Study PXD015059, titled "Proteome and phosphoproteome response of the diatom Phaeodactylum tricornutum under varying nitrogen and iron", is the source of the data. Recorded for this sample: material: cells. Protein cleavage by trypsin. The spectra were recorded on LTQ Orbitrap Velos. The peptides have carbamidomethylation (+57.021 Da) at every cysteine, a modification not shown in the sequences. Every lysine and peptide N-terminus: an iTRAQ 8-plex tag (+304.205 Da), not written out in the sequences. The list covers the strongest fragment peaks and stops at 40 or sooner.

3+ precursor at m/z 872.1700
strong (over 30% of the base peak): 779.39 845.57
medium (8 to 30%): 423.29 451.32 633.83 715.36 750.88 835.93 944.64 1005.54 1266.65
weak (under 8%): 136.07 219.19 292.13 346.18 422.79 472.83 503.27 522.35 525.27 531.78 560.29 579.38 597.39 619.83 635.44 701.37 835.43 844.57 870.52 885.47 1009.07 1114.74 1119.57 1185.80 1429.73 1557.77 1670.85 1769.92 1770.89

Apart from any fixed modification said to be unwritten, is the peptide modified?
None to report.

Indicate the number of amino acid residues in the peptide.
20 residues long.

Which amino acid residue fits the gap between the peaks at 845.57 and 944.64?
gap=99.07; residue=valine (V); residue mass=99.07

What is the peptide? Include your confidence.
{"MAAQEGIGGFYAGLVPILAK": "very high, 99%"}

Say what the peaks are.
136.07 = immonium Y, 292.13 = internal YAG, 423.29 = y(5)++, 451.32 = y(1)+, 472.83 = y(6)++, 522.35 = y(2)+, 635.44 = y(3)+, 835.43 = b(5)+, 845.57 = y(5)+, 944.64 = y(6)+, 1005.54 = b(7)+, 1114.74 = y(8)+, 1119.57 = b(9)+, 1185.80 = y(9)+, 1266.65 = b(10)+, 1557.77 = b(13)+, 1670.85 = b(14)+, 1769.92 = b(15)+

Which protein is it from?
Mitochondrial phosphate carrier protein (PTTT1_LOCUS47326, A0A8J9SF90), residues 109 to 128.

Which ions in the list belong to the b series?
b5, b7, b9, b10, b13, b14 and b15.

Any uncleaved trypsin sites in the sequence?
No site was missed.

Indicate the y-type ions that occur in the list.
y1, y2, y3, y5, y6, y8 and y9.